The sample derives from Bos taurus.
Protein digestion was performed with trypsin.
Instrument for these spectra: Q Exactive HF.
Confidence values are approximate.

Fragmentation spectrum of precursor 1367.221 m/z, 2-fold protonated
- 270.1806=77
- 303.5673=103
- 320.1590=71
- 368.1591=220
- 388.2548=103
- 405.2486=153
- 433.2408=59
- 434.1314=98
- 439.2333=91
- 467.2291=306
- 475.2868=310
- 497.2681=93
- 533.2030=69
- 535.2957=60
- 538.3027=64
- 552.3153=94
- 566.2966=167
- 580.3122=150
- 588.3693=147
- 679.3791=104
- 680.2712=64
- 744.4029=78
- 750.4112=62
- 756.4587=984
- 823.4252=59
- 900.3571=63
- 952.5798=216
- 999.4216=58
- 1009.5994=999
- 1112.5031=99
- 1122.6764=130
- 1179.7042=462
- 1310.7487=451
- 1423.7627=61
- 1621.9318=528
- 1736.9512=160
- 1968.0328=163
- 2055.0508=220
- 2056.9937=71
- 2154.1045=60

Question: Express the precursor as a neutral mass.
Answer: 2732.427 Da. Working: subtract the proton mass 1.00728 from the m/z, then multiply by 2.

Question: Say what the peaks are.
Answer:
y4 388.2548
y5 +S 475.2868
y6 +I 588.3693
y8 +PA 756.4587
y10 +PV 952.5798
y11 +G 1009.5994
y12 +I 1122.6764
y13 +G 1179.7042
y14 +M 1310.7487
y17 +PTI 1621.9318
y18 +D 1736.9512
y20 +GC(+71.04) 1968.0328
y21 +S 2055.0508
y22 +V 2154.1045
b3 +IVG 270.1806
b4 +Y 433.2408
b5 +F 580.3122
b6 +V 679.3791
b8 +SG 823.4252
b10 +C(+71.04)D 1112.5031
b20-H2O 2056.9937
a4 405.2486
a5 552.3153
int VGY 320.1590
int GYF 368.1591
int SGC(+71.04)D 434.1314
int VGYF 467.2291
int PAISGA 497.2681

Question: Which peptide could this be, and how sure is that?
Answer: {"IVGYFVSGC(+71.04)DPTIMGIGPVPAISGALK": "99%"}